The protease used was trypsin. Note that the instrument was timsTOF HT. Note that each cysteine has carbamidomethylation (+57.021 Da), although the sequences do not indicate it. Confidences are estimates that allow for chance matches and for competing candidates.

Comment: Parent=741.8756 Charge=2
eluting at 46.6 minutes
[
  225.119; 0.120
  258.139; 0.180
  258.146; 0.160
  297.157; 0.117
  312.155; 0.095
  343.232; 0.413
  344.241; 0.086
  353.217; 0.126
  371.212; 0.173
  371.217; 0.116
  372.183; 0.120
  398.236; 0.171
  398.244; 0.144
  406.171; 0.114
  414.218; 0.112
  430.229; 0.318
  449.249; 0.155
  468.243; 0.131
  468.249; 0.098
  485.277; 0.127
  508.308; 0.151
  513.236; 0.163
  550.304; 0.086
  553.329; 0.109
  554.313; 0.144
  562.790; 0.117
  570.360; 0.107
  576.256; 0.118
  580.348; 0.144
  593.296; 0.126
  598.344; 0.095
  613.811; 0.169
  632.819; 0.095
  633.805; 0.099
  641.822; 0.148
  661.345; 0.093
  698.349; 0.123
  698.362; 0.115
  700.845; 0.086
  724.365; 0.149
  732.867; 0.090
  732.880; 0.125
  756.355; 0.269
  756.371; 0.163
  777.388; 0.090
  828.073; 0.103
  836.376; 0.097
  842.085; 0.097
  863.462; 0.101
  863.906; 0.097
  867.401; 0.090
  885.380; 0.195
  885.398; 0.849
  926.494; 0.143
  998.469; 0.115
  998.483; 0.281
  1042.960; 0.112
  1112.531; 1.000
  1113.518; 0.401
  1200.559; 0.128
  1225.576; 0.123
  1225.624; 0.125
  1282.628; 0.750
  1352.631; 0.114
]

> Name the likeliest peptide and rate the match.
SLGLNIEYYGPEK
Match probability: 99%

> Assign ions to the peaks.
258.146 [b3], 353.217 [b4-H2O], 430.229 [y4], 468.243 [b5-NH3], 485.277 [b5], 570.360 [a6], 576.256 [y5-NH3], 580.348 [b6-H2O], 593.296 [y5], 598.344 [b6], 632.819 [y11-H2O^2+], 641.822 [y11^2+], 698.362 [y12^2+], 732.867 [precursor-H2O^2+], 756.355 [y6], 867.401 [y7-H2O], 885.398 [y7], 998.483 [y8], 1112.531 [y9], 1225.624 [y10], 1282.628 [y11]

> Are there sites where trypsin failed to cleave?
There are none.

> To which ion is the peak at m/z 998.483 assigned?
The ion observed at m/z 998.483 is y8. It represents the last 8 residues (IEYYGPEK), charge 1+.

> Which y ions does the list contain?
y4, y5, y6, y7, y8, y9, y10, y11 and y12.

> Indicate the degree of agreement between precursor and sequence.
Using the theoretical m/z of 741.8774, one obtains an error of -2.4 ppm.